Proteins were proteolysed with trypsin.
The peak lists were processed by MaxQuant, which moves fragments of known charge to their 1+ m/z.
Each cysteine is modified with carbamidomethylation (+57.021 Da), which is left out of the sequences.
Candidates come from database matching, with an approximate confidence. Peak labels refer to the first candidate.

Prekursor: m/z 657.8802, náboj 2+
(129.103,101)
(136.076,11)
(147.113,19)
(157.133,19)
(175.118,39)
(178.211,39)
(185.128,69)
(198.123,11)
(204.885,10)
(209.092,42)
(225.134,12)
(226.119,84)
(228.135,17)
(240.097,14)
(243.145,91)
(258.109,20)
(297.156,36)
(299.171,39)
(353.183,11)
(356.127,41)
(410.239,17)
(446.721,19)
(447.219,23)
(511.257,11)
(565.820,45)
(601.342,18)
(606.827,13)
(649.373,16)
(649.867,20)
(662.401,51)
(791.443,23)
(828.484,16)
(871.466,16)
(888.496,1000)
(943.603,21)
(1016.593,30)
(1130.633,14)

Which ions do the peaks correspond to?
  157.133 a2
  175.118 y1
  185.128 b2
  243.145 internal NK
  299.171 b3
  410.239 b4-NH3
  565.820 y10++
  601.342 y11++
  649.373 precursor-NH3++
  662.401 y6
  791.443 y7
  871.466 y8-NH3
  888.496 y8
  1016.593 y9
  1130.633 y10

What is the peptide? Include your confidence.
LANKPEGGFLIR [very strong, 99%]

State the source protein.
Growth factor receptor-bound protein 2 (LOC126912522, A0A2H1WG69, Spodoptera frugiperda), residues 74 to 85; number of other genes with the same peptide: 1.

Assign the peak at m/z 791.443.
The m/z 791.443 peak is y7, meaning the last 7 residues (EGGFLIR), charge 1+.